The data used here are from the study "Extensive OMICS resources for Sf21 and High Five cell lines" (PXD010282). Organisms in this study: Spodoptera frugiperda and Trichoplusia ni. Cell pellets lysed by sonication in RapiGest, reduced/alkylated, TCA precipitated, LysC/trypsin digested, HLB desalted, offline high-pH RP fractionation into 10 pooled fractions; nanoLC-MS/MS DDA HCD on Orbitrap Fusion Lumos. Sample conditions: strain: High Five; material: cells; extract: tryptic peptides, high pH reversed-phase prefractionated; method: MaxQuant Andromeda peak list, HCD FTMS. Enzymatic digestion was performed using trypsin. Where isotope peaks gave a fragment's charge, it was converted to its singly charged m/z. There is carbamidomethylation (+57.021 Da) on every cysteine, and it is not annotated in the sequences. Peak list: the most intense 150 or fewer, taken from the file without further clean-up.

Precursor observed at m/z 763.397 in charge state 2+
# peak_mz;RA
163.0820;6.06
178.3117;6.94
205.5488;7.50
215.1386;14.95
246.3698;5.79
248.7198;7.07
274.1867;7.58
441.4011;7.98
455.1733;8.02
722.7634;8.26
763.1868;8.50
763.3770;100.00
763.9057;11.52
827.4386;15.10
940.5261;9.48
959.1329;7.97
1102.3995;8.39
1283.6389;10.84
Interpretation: EIDDLIEAHSQKK
Probability correct: 90%
Other contenders: none in contention
Monoisotopic mass: 1524.7784 Da
Cleavages seen: 3 of 12
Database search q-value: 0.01
Observed mass: 1524.779 Da
Order not fixed by the main ion series: E1-I2, D3-L5, E7-K13
Peak annotations: a2 = 215.1386, b4-18 = 455.1733, y7 = 827.4386, y8 = 940.5261, y11 = 1283.6389